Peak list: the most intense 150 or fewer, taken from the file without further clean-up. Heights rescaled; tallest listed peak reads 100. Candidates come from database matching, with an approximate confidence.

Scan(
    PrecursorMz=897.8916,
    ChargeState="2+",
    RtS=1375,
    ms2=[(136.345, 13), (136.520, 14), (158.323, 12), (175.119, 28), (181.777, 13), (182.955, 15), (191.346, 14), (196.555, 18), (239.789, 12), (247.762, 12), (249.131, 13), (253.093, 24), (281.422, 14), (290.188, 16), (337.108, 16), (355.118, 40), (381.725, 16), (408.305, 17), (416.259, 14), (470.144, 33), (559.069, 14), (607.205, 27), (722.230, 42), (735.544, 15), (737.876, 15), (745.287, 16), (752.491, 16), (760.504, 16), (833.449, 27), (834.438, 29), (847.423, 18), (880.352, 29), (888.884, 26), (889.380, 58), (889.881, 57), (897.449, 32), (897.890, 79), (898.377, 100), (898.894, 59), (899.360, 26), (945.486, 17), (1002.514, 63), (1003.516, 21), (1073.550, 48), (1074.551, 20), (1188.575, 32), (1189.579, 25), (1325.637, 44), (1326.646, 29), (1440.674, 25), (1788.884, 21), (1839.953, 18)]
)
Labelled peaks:
| m/z | ion |
|---|---|
| 175.119 | y1 |
| 253.093 | int(HD) |
| 337.108 | b3-H2O |
| 355.118 | b3 |
| 416.259 | y3 |
| 470.144 | b4 |
| 607.205 | b5 |
| 722.230 | b6 |
| 745.287 | b14-H2O++ |
| 888.884 | p-H2O++ |
| 889.380 | p-NH3++ |
| 889.881 | p-NH3++ M+1 |
| 897.890 | p++ |
| 945.486 | y8 |
| 1002.514 | y9 |
| 1003.516 | y9 M+1 |
| 1073.550 | y10 |
| 1074.551 | y10 M+1 |
| 1188.575 | y11 |
| 1189.579 | y11 M+1 |
| 1325.637 | y12 |
| 1326.646 | y12 M+1 |
| 1440.674 | y13 |
Suggested sequence: C(+57.02)GHDHDAGVQC(+57.02)AAQIR
Reliability: 0.99
Modified residues: carbamidomethylation on C1 and carbamidomethylation on C11
Chemical formula: C70H111N27O25S2
Mass error: +0.0 ppm
Share of listed intensity explained: 55%
Cleavages seen: 8 of 15
Protein match: Soluble scavenger receptor cysteine-rich domain-containing protein SSC5D (LOC115573554, A0A671VY82)
Residues: 832-847
Measured neutral mass: 1793.769 Da

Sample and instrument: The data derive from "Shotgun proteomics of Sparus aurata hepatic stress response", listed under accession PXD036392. The sample was sourced from Sparus aurata. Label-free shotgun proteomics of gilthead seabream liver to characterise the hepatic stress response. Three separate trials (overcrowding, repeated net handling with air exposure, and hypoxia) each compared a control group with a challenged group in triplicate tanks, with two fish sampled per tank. The sample: material: liver; trial: net handling; time: 45 days. The peptides come from proteins digested with trypsin. The experiment used Q Exactive as its mass spectrometer.